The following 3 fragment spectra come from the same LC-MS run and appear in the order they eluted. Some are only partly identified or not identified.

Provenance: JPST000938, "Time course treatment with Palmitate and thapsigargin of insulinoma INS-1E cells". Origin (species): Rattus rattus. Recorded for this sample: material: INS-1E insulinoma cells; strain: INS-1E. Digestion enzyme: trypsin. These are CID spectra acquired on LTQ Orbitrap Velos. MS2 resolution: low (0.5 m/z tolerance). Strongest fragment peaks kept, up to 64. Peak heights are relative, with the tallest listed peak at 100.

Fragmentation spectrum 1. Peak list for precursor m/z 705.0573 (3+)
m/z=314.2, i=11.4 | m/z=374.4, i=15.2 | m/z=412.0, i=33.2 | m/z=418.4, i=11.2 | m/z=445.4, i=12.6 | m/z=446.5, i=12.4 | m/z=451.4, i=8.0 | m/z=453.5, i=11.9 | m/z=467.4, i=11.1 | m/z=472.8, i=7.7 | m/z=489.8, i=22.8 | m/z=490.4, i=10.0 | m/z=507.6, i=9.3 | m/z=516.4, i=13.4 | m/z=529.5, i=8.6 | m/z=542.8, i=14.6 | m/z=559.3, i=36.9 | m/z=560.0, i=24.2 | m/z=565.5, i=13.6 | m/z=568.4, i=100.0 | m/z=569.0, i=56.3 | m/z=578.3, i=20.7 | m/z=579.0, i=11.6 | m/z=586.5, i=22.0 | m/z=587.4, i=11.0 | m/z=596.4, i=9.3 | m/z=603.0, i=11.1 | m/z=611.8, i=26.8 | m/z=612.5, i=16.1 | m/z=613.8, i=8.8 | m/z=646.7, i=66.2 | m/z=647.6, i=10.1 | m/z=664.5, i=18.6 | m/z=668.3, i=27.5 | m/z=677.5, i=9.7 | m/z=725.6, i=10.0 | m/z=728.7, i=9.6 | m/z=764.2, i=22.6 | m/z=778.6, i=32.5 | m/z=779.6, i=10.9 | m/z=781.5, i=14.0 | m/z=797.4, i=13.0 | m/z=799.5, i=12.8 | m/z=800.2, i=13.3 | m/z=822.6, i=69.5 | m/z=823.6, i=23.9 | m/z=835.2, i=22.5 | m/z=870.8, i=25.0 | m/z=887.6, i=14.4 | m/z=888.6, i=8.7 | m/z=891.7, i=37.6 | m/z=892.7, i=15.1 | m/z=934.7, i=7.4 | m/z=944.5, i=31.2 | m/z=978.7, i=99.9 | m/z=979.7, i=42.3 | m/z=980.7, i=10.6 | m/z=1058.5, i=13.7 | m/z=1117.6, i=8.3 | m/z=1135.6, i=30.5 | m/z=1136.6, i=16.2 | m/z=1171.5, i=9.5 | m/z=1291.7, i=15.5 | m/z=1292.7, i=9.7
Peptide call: (itraq8)-IFVGGLSPDTP(ox)EEK(itraq8)
How sure: unlikely
Other possibilities: n/a
Annotated peaks:
m/z=314.2, i=11.4, annotation=unassigned | m/z=374.4, i=15.2, annotation=unassigned | m/z=412.0, i=33.2, annotation=y4^2 | m/z=418.4, i=11.2, annotation=b1 | m/z=445.4, i=12.6, annotation=unassigned | m/z=446.5, i=12.4, annotation=unassigned | m/z=451.4, i=8.0, annotation=y1 | m/z=453.5, i=11.9, annotation=unassigned | m/z=467.4, i=11.1, annotation=unassigned | m/z=472.8, i=7.7, annotation=unassigned | m/z=489.8, i=22.8, annotation=b7^2 | m/z=490.4, i=10.0, annotation=unassigned | m/z=507.6, i=9.3, annotation=unassigned | m/z=516.4, i=13.4, annotation=unassigned | m/z=529.5, i=8.6, annotation=b8-H2O^2 | m/z=542.8, i=14.6, annotation=unassigned | m/z=559.3, i=36.9, annotation=unassigned | m/z=560.0, i=24.2, annotation=unassigned | m/z=565.5, i=13.6, annotation=b2 | m/z=568.4, i=100.0, annotation=y7^2 | m/z=569.0, i=56.3, annotation=unassigned | m/z=578.3, i=20.7, annotation=unassigned | m/z=579.0, i=11.6, annotation=unassigned | m/z=586.5, i=22.0, annotation=unassigned | m/z=587.4, i=11.0, annotation=unassigned | m/z=596.4, i=9.3, annotation=unassigned | m/z=603.0, i=11.1, annotation=unassigned | m/z=611.8, i=26.8, annotation=y8^2 | m/z=612.5, i=16.1, annotation=unassigned | m/z=613.8, i=8.8, annotation=unassigned | m/z=646.7, i=66.2, annotation=b10^2 | m/z=647.6, i=10.1, annotation=unassigned | m/z=664.5, i=18.6, annotation=b3 | m/z=668.3, i=27.5, annotation=unassigned | m/z=677.5, i=9.7, annotation=unassigned | m/z=725.6, i=10.0, annotation=y11^2 | m/z=728.7, i=9.6, annotation=unassigned | m/z=764.2, i=22.6, annotation=unassigned | m/z=778.6, i=32.5, annotation=b5 | m/z=779.6, i=10.9, annotation=b5 13C | m/z=781.5, i=14.0, annotation=unassigned | m/z=797.4, i=13.0, annotation=unassigned | m/z=799.5, i=12.8, annotation=unassigned | m/z=800.2, i=13.3, annotation=unassigned | m/z=822.6, i=69.5, annotation=y4 | m/z=823.6, i=23.9, annotation=y4 13C | m/z=835.2, i=22.5, annotation=unassigned | m/z=870.8, i=25.0, annotation=unassigned | m/z=887.6, i=14.4, annotation=unassigned | m/z=888.6, i=8.7, annotation=unassigned | m/z=891.7, i=37.6, annotation=b6 | m/z=892.7, i=15.1, annotation=b6 13C | m/z=934.7, i=7.4, annotation=unassigned | m/z=944.5, i=31.2, annotation=unassigned | m/z=978.7, i=99.9, annotation=b7 | m/z=979.7, i=42.3, annotation=b7 13C | m/z=980.7, i=10.6, annotation=unassigned | m/z=1058.5, i=13.7, annotation=unassigned | m/z=1117.6, i=8.3, annotation=y7-H2O | m/z=1135.6, i=30.5, annotation=y7 | m/z=1136.6, i=16.2, annotation=y7 13C | m/z=1171.5, i=9.5, annotation=unassigned | m/z=1291.7, i=15.5, annotation=b10 | m/z=1292.7, i=9.7, annotation=b10 13C

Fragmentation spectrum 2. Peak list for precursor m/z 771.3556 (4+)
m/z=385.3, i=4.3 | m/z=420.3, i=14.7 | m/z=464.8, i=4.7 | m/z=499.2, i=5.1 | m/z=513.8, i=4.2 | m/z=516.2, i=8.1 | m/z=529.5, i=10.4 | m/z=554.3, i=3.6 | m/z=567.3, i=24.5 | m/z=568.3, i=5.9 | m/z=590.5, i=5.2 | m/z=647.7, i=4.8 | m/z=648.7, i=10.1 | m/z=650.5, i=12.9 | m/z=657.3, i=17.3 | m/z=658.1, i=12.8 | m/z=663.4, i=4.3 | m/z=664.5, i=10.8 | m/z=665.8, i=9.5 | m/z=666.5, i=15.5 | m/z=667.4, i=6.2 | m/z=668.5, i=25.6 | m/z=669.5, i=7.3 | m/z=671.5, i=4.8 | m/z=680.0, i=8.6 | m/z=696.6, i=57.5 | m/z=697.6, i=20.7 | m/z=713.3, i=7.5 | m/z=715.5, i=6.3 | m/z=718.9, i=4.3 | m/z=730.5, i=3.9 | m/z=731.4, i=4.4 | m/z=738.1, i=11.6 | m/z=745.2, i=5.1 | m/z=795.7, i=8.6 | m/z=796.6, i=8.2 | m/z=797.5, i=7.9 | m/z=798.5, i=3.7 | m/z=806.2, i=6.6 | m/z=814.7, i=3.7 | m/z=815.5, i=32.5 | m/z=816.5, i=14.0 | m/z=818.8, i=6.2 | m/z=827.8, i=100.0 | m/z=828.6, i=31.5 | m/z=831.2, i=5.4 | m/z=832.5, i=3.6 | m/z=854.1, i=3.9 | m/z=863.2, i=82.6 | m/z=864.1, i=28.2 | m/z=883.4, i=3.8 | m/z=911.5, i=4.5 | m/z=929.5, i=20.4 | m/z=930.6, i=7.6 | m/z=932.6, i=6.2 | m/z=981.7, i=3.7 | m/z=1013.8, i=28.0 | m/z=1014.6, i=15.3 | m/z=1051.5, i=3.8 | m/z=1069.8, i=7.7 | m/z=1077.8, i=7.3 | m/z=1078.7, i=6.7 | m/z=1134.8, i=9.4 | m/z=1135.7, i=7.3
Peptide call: (itraq8)-DFTFNQD(-h2o)GFADFPDM(ox)VHELHQGGR
How sure: likely
Other possibilities: (itraq8)-DFTFNQD(-h2o)GFADFPDMVH(ox)ELHQGGR (unlikely); (itraq8)-DFTFNQDGFAD(-h2o)FPDM(ox)VHELHQGGR (unlikely)
The doubt is over which residue is modified.
Annotated peaks under the best match:
m/z=385.3, i=4.3, annotation=unassigned | m/z=420.3, i=14.7, annotation=b1 | m/z=464.8, i=4.7, annotation=unassigned | m/z=499.2, i=5.1, annotation=unassigned | m/z=513.8, i=4.2, annotation=unassigned | m/z=516.2, i=8.1, annotation=unassigned | m/z=529.5, i=10.4, annotation=b6^2 | m/z=554.3, i=3.6, annotation=y5 | m/z=567.3, i=24.5, annotation=b2 | m/z=568.3, i=5.9, annotation=b2 13C | m/z=590.5, i=5.2, annotation=unassigned | m/z=647.7, i=4.8, annotation=unassigned | m/z=648.7, i=10.1, annotation=unassigned | m/z=650.5, i=12.9, annotation=b3-H2O or y6-NH3 | m/z=657.3, i=17.3, annotation=unassigned | m/z=658.1, i=12.8, annotation=unassigned | m/z=663.4, i=4.3, annotation=unassigned | m/z=664.5, i=10.8, annotation=unassigned | m/z=665.8, i=9.5, annotation=unassigned | m/z=666.5, i=15.5, annotation=unassigned | m/z=667.4, i=6.2, annotation=unassigned | m/z=668.5, i=25.6, annotation=b3 | m/z=669.5, i=7.3, annotation=b3 13C | m/z=671.5, i=4.8, annotation=unassigned | m/z=680.0, i=8.6, annotation=b9^2 | m/z=696.6, i=57.5, annotation=y12^2 | m/z=697.6, i=20.7, annotation=unassigned | m/z=713.3, i=7.5, annotation=unassigned | m/z=715.5, i=6.3, annotation=unassigned | m/z=718.9, i=4.3, annotation=unassigned | m/z=730.5, i=3.9, annotation=unassigned | m/z=731.4, i=4.4, annotation=unassigned | m/z=738.1, i=11.6, annotation=unassigned | m/z=745.2, i=5.1, annotation=unassigned | m/z=795.7, i=8.6, annotation=unassigned | m/z=796.6, i=8.2, annotation=unassigned | m/z=797.5, i=7.9, annotation=unassigned | m/z=798.5, i=3.7, annotation=unassigned | m/z=806.2, i=6.6, annotation=unassigned | m/z=814.7, i=3.7, annotation=unassigned | m/z=815.5, i=32.5, annotation=b4 | m/z=816.5, i=14.0, annotation=b4 13C | m/z=818.8, i=6.2, annotation=unassigned | m/z=827.8, i=100.0, annotation=y14^2 | m/z=828.6, i=31.5, annotation=unassigned | m/z=831.2, i=5.4, annotation=unassigned | m/z=832.5, i=3.6, annotation=unassigned | m/z=854.1, i=3.9, annotation=unassigned | m/z=863.2, i=82.6, annotation=y15^2 | m/z=864.1, i=28.2, annotation=unassigned | m/z=883.4, i=3.8, annotation=unassigned | m/z=911.5, i=4.5, annotation=unassigned | m/z=929.5, i=20.4, annotation=b5 | m/z=930.6, i=7.6, annotation=b5 13C | m/z=932.6, i=6.2, annotation=unassigned | m/z=981.7, i=3.7, annotation=unassigned | m/z=1013.8, i=28.0, annotation=y18^2 | m/z=1014.6, i=15.3, annotation=unassigned | m/z=1051.5, i=3.8, annotation=unassigned | m/z=1069.8, i=7.7, annotation=unassigned | m/z=1077.8, i=7.3, annotation=y19^2 | m/z=1078.7, i=6.7, annotation=unassigned | m/z=1134.8, i=9.4, annotation=y20^2 | m/z=1135.7, i=7.3, annotation=unassigned

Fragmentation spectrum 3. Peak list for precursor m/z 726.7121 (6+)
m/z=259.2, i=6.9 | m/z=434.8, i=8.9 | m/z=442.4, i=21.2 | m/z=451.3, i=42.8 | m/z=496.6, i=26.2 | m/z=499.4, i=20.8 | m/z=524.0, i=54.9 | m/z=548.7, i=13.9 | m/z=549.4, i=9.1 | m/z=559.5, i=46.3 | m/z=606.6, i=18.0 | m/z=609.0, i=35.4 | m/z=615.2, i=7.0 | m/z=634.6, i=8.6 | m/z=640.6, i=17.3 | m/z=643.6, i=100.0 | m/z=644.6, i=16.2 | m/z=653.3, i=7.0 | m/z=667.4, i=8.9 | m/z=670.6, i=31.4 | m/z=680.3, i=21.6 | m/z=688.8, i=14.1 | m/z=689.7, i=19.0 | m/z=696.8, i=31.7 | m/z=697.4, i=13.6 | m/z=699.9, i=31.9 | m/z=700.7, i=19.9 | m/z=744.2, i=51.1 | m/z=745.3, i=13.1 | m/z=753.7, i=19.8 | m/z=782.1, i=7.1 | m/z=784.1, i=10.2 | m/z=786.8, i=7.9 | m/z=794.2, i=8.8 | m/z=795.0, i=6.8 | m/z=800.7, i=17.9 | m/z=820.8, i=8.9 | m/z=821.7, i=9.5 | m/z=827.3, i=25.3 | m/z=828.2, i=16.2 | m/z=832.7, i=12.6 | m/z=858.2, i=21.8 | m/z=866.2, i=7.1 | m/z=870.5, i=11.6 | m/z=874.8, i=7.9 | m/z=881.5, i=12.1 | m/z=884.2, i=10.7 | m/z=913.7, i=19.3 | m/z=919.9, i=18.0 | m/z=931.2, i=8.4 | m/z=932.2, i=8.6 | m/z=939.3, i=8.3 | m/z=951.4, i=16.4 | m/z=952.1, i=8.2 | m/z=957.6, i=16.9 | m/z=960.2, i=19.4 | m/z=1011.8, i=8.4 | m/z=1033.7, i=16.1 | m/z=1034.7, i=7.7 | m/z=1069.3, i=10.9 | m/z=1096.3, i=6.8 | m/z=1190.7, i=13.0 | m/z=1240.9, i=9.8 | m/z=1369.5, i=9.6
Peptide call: (itraq8)-HVVLDEVDQM(ox)LDM(diox)GFADQVEEILC(cam)VAYK(itraq8)K(itraq8)
How sure: likely
Other possibilities: n/a
Annotated peaks:
m/z=259.2, i=6.9, annotation=unassigned | m/z=434.8, i=8.9, annotation=b5^2 | m/z=442.4, i=21.2, annotation=b1 | m/z=451.3, i=42.8, annotation=y1 | m/z=496.6, i=26.2, annotation=unassigned | m/z=499.4, i=20.8, annotation=b6^2 | m/z=524.0, i=54.9, annotation=y3^2 | m/z=548.7, i=13.9, annotation=unassigned | m/z=549.4, i=9.1, annotation=unassigned | m/z=559.5, i=46.3, annotation=y4^2 | m/z=606.6, i=18.0, annotation=b8^2 | m/z=609.0, i=35.4, annotation=y5^2 | m/z=615.2, i=7.0, annotation=unassigned | m/z=634.6, i=8.6, annotation=unassigned | m/z=640.6, i=17.3, annotation=b3 | m/z=643.6, i=100.0, annotation=unassigned | m/z=644.6, i=16.2, annotation=unassigned | m/z=653.3, i=7.0, annotation=unassigned | m/z=667.4, i=8.9, annotation=unassigned | m/z=670.6, i=31.4, annotation=b9^2 | m/z=680.3, i=21.6, annotation=unassigned | m/z=688.8, i=14.1, annotation=unassigned | m/z=689.7, i=19.0, annotation=unassigned | m/z=696.8, i=31.7, annotation=unassigned | m/z=697.4, i=13.6, annotation=unassigned | m/z=699.9, i=31.9, annotation=unassigned | m/z=700.7, i=19.9, annotation=unassigned | m/z=744.2, i=51.1, annotation=b10^2 | m/z=745.3, i=13.1, annotation=unassigned | m/z=753.7, i=19.8, annotation=b4 | m/z=782.1, i=7.1, annotation=unassigned | m/z=784.1, i=10.2, annotation=unassigned | m/z=786.8, i=7.9, annotation=unassigned | m/z=794.2, i=8.8, annotation=unassigned | m/z=795.0, i=6.8, annotation=unassigned | m/z=800.7, i=17.9, annotation=b11^2 | m/z=820.8, i=8.9, annotation=unassigned | m/z=821.7, i=9.5, annotation=unassigned | m/z=827.3, i=25.3, annotation=unassigned | m/z=828.2, i=16.2, annotation=unassigned | m/z=832.7, i=12.6, annotation=unassigned | m/z=858.2, i=21.8, annotation=b12^2 | m/z=866.2, i=7.1, annotation=unassigned | m/z=870.5, i=11.6, annotation=unassigned | m/z=874.8, i=7.9, annotation=unassigned | m/z=881.5, i=12.1, annotation=y17^3 | m/z=884.2, i=10.7, annotation=unassigned | m/z=913.7, i=19.3, annotation=unassigned | m/z=919.9, i=18.0, annotation=y18^3 | m/z=931.2, i=8.4, annotation=unassigned | m/z=932.2, i=8.6, annotation=unassigned | m/z=939.3, i=8.3, annotation=unassigned | m/z=951.4, i=16.4, annotation=unassigned | m/z=952.1, i=8.2, annotation=unassigned | m/z=957.6, i=16.9, annotation=y19^3 | m/z=960.2, i=19.4, annotation=unassigned | m/z=1011.8, i=8.4, annotation=unassigned | m/z=1033.7, i=16.1, annotation=unassigned | m/z=1034.7, i=7.7, annotation=unassigned | m/z=1069.3, i=10.9, annotation=unassigned | m/z=1096.3, i=6.8, annotation=unassigned | m/z=1190.7, i=13.0, annotation=unassigned | m/z=1240.9, i=9.8, annotation=unassigned | m/z=1369.5, i=9.6, annotation=unassigned